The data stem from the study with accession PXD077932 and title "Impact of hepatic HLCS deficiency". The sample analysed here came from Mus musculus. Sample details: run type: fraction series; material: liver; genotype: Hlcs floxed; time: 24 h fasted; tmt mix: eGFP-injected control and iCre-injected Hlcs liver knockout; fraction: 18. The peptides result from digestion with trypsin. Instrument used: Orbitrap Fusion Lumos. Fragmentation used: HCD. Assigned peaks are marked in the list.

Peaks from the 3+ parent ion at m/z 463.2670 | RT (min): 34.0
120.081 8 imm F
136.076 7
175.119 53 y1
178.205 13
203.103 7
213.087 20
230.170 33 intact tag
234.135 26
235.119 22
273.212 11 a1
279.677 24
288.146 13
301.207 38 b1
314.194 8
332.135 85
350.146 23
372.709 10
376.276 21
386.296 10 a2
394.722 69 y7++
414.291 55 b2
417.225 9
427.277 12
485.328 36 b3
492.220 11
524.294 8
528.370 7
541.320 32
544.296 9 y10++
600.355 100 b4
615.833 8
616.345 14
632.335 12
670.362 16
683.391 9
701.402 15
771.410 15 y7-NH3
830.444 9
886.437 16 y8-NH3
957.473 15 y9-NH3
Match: [TMT6plex]-ALAN[Deamidated]QFLAPGR, probability 0.50; [TMT6plex]-ALEGELQRSR, probability 0.10